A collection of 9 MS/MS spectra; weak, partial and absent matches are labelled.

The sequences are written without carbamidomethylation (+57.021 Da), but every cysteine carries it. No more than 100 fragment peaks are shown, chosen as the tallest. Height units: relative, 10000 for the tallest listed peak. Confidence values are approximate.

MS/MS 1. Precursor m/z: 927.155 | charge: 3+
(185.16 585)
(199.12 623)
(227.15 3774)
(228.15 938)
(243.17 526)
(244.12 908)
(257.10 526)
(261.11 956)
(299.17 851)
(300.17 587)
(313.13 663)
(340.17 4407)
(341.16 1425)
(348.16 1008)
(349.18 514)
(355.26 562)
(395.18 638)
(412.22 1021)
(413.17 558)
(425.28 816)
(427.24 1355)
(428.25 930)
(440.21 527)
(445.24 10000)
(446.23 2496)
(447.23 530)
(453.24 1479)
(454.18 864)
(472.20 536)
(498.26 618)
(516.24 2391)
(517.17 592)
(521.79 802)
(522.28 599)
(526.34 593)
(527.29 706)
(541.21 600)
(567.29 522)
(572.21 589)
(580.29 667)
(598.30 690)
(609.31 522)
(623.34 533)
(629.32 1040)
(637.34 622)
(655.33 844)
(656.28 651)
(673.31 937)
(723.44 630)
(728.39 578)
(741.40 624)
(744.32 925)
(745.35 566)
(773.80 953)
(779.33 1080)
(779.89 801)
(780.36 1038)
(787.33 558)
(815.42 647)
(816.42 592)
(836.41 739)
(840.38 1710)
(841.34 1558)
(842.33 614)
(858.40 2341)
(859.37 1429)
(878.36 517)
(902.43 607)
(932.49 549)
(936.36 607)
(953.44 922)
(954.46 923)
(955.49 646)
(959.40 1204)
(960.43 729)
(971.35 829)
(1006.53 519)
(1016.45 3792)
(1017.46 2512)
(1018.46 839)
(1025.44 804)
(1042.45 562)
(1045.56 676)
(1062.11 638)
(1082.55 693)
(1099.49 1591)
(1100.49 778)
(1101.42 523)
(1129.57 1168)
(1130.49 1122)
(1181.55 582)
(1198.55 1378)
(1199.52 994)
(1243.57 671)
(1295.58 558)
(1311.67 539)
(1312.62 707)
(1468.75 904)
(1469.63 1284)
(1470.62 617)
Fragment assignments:
445.24: y4
1016.45: y11
1017.46: y11 isotope
446.23: y4 isotope
516.24: y5
858.40: b9
840.38: b9-H2O
1099.49: b12
859.37: b9 isotope
1198.55: b13
427.24: y4-H2O
959.40: y10
1129.57: y12
629.32: y6
348.16: y3
1199.52: b13 isotope
261.11: y2
744.32: y7
954.46: b10-NH3
953.44: b10-H2O
244.12: y2-NH3
1468.75: y15
655.33: b7-NH3
971.35: b10
1025.44: b11-NH3
521.79: b11 2+
1100.49: b12 isotope
960.43: y10 isotope
1082.55: b12-NH3
313.13: b3-NH3
815.42: y8
955.49: b10-NH3 isotope
498.26: y5-H2O
902.43: y9
541.21: b6-H2O
517.17: y5 isotope
1181.55: b13-NH3
745.35: y7 isotope
1042.45: b11
787.33: b8
1311.67: b14
440.21: b5-H2O
Top candidate: NQSGATLN(deam)AIAGVLPELIGGSADLAPSNK
Conf.: 0.40
Could also be: N(deam)QSGATLNAIAGVLPELIGGSADLAPSNK (prob. 0.40); NQ(deam)SGATLNAIAGVLPELIGGSADLAPSNK (prob. 0.10)

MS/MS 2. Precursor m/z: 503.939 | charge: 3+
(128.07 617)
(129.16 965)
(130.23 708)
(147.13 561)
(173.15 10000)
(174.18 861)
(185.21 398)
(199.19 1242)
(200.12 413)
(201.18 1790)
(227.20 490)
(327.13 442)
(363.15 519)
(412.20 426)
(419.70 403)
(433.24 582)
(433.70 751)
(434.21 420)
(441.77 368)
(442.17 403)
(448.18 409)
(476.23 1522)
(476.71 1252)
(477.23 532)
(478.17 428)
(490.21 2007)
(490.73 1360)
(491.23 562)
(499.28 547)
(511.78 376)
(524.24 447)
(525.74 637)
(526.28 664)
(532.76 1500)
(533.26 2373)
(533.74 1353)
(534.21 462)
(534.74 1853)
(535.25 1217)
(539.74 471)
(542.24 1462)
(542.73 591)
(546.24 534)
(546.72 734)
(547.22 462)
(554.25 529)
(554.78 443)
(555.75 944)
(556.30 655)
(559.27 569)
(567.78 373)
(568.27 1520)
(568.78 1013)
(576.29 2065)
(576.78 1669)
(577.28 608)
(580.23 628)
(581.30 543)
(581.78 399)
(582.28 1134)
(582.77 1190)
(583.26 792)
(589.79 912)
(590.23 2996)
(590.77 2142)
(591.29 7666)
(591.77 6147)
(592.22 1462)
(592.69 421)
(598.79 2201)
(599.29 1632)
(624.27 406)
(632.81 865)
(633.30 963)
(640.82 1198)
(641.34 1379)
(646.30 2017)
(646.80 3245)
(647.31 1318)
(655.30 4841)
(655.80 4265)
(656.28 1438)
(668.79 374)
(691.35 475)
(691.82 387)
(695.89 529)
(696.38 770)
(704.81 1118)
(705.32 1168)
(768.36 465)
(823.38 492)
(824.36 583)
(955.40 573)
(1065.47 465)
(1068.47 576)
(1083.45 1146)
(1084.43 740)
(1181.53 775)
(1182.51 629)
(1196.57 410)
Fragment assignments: no ion series assigned
Top candidate: no peptide assigned

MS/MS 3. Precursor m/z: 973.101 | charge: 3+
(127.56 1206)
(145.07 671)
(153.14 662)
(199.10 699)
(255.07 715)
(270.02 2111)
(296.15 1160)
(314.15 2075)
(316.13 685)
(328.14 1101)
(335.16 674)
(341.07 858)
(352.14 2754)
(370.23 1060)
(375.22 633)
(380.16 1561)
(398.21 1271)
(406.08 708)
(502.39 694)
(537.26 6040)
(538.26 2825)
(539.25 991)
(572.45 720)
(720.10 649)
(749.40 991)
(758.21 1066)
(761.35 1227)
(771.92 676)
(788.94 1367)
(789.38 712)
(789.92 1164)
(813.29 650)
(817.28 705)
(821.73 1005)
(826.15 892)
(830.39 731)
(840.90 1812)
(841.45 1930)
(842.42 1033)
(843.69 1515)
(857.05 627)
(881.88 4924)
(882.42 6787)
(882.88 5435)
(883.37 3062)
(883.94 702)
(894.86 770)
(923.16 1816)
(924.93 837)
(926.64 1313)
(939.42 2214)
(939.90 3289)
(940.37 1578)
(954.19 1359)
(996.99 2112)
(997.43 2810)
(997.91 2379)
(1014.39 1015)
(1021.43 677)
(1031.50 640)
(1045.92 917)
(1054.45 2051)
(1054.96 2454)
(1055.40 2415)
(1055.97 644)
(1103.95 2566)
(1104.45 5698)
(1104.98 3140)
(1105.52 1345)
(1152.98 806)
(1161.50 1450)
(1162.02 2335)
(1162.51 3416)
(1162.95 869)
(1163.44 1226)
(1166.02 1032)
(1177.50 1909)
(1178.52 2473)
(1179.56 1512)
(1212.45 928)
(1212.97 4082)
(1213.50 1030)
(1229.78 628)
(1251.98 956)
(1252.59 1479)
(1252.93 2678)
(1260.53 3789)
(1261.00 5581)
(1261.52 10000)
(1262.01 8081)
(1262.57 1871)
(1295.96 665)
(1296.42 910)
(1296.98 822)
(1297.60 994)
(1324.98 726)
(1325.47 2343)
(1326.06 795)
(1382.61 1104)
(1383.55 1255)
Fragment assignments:
882.42: y15 2+
537.26: y4
1104.45: y19 2+
1261.00: y22 2+
939.90: y16 2+
538.26: y4 isotope
997.43: y17 2+
1054.96: y18 2+
270.02: b3
1177.50: y10
840.90: y22 3+
380.16: b5-H2O
1161.50: y20 2+
788.94: y13 2+
398.21: b5
749.40: y6
1212.45: b13
1296.42: y23 2+
1324.98: y24 2+
375.22: y6 2+
Top candidate: GPN(deam)GAPTDVDDDGENERPFALPDYQAR
Conf.: 0.98
Residues the ladder does not order: G1-N3, P6-T7, N15-R17, P18-L21, P22-D23, Y24-R27

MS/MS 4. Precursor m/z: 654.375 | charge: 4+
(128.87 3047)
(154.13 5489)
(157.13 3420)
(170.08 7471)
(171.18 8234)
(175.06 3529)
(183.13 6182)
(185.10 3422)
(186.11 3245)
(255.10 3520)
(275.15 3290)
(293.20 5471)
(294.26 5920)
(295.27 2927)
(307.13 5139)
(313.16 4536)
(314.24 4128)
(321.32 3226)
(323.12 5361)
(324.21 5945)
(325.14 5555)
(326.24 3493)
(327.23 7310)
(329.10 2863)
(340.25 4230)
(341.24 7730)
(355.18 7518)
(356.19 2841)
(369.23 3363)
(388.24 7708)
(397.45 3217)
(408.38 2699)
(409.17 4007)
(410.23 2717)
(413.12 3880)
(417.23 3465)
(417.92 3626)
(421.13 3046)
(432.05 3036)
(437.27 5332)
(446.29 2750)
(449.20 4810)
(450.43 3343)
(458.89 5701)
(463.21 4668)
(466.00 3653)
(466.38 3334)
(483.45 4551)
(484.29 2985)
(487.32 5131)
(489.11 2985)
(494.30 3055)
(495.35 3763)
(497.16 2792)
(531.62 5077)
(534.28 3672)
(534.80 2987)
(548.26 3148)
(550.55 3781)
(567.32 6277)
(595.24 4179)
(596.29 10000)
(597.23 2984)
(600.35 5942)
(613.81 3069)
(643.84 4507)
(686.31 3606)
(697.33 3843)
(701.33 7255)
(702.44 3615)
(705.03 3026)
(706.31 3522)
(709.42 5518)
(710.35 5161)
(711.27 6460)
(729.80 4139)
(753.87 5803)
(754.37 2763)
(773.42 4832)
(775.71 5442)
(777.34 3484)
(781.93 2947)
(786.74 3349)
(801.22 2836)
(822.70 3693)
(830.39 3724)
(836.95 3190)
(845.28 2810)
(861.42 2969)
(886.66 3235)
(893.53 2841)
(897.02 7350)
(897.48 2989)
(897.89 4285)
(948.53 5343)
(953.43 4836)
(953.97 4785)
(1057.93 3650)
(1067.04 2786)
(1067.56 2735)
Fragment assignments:
596.29: b6
388.24: y3
897.02: y16 2+
701.33: y6 or b13 2+
600.35: y5
709.42: b7
487.32: y4
953.43: y17 2+
830.39: b15 2+
175.06: y1
597.23: b6 isotope
861.42: y15 2+
893.53: b9
1067.04: y19 2+
754.37: y7-H2O
1067.56: y10-H2O
Top candidate: SGKPLLILAEDIEKEALATLVVNR plus a sodium ion in place of a proton (+21.982 Da), site not determined
Conf.: 0.90

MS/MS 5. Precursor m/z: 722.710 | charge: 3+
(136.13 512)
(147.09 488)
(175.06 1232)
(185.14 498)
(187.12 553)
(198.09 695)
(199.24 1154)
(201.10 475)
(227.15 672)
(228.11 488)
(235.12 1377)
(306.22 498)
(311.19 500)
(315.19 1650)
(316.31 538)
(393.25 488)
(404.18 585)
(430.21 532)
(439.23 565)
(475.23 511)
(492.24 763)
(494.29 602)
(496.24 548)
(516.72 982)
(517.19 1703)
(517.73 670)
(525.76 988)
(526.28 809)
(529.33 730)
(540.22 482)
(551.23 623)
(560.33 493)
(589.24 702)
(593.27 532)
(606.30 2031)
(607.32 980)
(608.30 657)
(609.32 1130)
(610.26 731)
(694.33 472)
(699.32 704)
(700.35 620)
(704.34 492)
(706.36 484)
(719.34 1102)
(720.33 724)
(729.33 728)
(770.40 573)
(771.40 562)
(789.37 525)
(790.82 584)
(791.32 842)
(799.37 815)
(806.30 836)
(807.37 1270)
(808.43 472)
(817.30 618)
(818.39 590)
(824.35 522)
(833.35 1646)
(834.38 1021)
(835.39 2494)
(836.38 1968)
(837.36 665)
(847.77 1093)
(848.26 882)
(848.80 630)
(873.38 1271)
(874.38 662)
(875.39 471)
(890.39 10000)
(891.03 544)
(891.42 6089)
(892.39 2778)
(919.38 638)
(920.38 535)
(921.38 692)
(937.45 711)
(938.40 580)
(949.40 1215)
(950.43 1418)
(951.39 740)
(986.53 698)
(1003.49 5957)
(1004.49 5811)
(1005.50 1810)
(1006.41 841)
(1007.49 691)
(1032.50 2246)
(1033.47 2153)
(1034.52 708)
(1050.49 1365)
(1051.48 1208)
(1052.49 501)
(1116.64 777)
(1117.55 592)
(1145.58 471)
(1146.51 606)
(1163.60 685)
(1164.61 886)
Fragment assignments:
890.39: y7
1003.49: y8
835.39: b8
1032.50: b10-H2O
606.30: y4
833.35: y6
1050.49: b10
873.38: y15 2+ or y7-NH3
175.06: y1
949.40: b9
199.24: a2
609.32: y10 2+
719.34: y5
834.38: y6 isotope
525.76: b10 2+
516.72: b10-H2O 2+
607.32: y4 isotope
1116.64: y9
492.24: y3
589.24: y4-NH3
1163.60: b11
227.15: b2
1117.55: y9 isotope
593.27: b6
306.22: y2
704.34: b7-H2O
1145.58: b11-H2O
Top candidate: LLGHN(deam)GEINTLLGNINWMR
Conf.: 0.90
Residues the ladder does not order: G3-G6, E7-I8

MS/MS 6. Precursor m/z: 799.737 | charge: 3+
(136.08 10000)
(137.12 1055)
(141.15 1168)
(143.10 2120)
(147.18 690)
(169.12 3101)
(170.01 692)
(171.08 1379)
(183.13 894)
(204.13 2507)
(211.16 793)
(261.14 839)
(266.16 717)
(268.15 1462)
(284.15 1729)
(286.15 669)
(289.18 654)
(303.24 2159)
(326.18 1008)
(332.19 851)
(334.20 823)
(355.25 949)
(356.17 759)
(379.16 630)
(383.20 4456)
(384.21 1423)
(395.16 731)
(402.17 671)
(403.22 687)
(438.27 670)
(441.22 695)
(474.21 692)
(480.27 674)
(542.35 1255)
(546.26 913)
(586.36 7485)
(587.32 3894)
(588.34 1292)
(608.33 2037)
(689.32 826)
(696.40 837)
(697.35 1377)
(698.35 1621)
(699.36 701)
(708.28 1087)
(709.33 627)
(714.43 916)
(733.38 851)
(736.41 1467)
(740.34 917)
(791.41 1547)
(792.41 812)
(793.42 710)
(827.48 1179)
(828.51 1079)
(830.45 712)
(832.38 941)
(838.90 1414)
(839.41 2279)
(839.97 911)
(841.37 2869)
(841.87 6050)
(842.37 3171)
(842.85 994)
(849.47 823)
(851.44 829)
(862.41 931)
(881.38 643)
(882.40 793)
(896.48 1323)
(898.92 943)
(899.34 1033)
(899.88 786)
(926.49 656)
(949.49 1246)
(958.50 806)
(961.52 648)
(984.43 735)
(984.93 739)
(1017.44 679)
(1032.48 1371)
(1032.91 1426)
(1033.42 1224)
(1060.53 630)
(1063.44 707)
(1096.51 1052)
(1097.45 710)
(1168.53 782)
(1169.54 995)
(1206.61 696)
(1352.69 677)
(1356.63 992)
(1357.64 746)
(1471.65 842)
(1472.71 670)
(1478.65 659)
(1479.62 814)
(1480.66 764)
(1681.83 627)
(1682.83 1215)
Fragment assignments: no ion series assigned
Top candidate: unknown

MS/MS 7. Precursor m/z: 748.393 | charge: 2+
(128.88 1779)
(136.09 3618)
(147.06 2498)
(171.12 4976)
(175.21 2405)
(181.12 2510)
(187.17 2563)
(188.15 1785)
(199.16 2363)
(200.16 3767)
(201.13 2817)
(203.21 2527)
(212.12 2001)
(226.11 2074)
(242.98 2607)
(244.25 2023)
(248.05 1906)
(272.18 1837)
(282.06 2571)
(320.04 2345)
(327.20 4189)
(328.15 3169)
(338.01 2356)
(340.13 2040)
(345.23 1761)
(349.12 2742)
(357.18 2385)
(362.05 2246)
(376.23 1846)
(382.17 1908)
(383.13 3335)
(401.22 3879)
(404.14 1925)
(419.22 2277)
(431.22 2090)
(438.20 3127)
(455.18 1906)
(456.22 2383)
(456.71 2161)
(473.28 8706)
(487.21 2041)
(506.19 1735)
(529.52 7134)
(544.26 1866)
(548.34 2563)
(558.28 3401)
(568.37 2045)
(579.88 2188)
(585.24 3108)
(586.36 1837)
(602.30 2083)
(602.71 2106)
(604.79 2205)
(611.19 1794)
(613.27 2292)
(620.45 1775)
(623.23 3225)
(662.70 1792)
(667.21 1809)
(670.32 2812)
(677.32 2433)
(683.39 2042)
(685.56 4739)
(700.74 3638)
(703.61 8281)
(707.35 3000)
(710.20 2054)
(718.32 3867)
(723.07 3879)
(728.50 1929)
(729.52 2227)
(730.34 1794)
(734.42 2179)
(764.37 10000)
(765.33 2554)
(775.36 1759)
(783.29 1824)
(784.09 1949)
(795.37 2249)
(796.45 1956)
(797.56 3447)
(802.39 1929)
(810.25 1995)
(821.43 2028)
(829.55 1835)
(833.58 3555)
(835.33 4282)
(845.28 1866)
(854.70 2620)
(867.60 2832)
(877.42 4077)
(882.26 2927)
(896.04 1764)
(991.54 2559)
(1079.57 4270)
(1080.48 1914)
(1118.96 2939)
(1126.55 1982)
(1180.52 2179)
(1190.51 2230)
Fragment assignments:
764.37: y7
473.28: y4
1079.57: y10
877.42: y8
707.35: y6
765.33: y7 isotope
147.06: y1
456.22: y4-NH3
1180.52: y11
602.30: y5-H2O or b6-NH3
1080.48: y10 isotope
248.05: y2
376.23: y3
620.45: y5
Top candidate: AFPTTTIGSFPQTK
Conf.: 0.99
Residues the ladder does not order: A1-P3

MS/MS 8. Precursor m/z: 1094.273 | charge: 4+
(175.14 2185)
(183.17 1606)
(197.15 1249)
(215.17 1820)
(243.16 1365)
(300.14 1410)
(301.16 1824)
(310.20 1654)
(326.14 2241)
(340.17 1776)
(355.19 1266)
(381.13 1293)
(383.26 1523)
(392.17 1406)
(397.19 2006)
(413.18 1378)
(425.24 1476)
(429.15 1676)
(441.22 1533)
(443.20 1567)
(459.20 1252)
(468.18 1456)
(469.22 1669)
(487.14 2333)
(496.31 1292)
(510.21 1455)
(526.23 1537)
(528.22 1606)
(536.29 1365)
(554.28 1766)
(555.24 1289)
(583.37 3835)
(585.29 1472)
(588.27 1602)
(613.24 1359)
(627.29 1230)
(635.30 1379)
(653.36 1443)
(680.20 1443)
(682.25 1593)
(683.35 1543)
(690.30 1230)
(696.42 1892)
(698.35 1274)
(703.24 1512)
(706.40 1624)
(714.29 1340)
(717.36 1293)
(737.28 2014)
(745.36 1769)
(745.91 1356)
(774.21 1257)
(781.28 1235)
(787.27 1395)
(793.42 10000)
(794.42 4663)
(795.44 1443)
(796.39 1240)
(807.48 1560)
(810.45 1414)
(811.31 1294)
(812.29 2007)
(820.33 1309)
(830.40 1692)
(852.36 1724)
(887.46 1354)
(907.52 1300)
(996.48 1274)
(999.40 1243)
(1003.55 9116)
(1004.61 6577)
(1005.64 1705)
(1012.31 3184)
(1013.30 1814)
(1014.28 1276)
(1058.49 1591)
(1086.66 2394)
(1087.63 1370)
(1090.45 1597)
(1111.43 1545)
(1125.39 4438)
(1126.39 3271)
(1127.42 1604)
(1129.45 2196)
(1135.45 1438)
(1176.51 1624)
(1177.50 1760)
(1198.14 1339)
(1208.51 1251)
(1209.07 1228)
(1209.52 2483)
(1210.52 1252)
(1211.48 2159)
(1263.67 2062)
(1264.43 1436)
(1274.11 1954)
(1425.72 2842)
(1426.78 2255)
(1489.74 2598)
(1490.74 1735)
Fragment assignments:
793.42: y7
1003.55: y9
1004.61: y9 isotope
794.42: y7 isotope
583.37: y5
1489.74: y13
1129.45: b10
175.14: y1
1263.67: y11
812.29: b7-H2O
397.19: y7 2+
1274.11: y22 2+
696.42: y6
745.36: y13 2+
554.28: b5-H2O
1490.74: y13 isotope
830.40: b7
1058.49: b9
443.20: b4
1111.43: b10-H2O
383.26: y3
425.24: b4-H2O
243.16: b2
496.31: y4
1208.51: y21 2+
Top candidate: ELLSEEELDAVGAGDQGLMFGFACNETPELM(ox)PLPISLAHR selected as M+1
Conf.: 0.30
Could also be: ELLSEEELDAVGAGDQGLMFGFACN(deam)ETPELM(ox)PLPISLAHR (prob. 0.25); ELLSEEELDAVGAGDQ(deam)GLMFGFACNETPELM(ox)PLPISLAHR (prob. 0.05); other (prob. 0.40)

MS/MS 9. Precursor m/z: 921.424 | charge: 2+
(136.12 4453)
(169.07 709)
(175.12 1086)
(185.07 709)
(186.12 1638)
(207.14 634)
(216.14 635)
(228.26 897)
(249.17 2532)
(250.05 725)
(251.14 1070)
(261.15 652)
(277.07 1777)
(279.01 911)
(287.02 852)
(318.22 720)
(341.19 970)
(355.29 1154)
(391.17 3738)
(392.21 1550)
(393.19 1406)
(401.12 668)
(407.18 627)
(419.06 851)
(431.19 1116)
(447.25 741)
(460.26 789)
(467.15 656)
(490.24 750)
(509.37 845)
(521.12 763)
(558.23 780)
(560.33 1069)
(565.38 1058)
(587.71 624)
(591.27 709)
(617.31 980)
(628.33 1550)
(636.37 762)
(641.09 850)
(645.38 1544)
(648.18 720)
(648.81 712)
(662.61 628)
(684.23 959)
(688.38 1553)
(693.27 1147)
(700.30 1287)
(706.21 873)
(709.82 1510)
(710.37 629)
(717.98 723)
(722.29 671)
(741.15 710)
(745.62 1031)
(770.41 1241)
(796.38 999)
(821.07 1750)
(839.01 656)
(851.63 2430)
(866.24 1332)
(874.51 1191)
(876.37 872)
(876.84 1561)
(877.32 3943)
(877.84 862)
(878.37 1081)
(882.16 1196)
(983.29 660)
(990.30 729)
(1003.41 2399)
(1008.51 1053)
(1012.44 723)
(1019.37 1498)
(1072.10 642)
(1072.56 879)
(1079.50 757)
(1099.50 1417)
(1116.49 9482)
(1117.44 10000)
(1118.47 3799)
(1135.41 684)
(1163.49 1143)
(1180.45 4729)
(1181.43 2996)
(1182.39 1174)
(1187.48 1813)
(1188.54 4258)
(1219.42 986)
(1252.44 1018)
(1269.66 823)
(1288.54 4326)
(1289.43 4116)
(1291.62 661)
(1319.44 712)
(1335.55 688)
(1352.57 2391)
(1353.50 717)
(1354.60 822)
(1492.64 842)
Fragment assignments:
1180.45: y9
391.17: b3
1181.43: y9 isotope
249.17: a2
1003.41: b9-NH3
1352.57: y11
277.07: b2
645.38: b6-NH3
693.27: y5
1163.49: y9-NH3
175.12: y1
287.02: y2-NH3
490.24: b4
1353.50: y11 isotope
591.27: b5
1335.55: y11-NH3
Top candidate: YLNVTAPTCEEM(ox)LER
Conf.: 0.99
Residues the ladder does not order: Y1-L2, P7-E10, E11-E14

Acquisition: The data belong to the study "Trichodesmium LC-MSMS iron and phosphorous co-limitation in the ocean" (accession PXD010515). This sample is of Trichodesmium erythraeum IMS101 origin. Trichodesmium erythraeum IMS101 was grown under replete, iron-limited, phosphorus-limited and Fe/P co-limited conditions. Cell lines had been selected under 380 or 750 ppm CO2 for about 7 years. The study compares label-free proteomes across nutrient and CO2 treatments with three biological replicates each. Experimental condition: strain: IMS101. The digestion used trypsin. Measurements were performed with Orbitrap Fusion as the instrument. MS2 resolution: low (0.5 m/z tolerance).